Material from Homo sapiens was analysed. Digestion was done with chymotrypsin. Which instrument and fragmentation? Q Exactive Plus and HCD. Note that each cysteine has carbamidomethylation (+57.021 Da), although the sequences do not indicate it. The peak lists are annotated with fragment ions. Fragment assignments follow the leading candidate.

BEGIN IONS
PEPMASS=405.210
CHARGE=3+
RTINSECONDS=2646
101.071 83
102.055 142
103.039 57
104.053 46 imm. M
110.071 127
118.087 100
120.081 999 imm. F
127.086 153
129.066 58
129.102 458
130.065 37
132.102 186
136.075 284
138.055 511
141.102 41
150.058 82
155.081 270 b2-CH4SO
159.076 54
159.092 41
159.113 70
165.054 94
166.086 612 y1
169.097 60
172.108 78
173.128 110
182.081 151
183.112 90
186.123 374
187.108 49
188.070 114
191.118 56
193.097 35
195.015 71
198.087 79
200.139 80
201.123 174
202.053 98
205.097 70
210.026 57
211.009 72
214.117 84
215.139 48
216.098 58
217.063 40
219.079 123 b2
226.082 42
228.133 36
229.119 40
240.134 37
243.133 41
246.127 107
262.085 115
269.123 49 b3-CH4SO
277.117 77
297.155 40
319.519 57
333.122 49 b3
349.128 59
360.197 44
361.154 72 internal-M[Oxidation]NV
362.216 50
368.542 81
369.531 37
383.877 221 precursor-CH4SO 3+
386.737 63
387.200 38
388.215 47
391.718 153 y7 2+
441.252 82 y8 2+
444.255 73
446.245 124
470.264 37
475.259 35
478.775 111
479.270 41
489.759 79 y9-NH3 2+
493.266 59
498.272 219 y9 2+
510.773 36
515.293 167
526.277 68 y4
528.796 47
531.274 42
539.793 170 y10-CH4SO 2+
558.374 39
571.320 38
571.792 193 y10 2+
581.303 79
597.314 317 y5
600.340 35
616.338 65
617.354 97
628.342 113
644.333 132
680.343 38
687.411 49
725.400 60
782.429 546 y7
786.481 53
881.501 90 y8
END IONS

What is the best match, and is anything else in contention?
1) AM[Oxidation]NVGKARGFF, 0.99

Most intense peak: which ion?
The annotation at m/z 120.081 is imm. F, which stands for the immonium ion of phenylalanine.

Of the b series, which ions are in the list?
b2 and b3.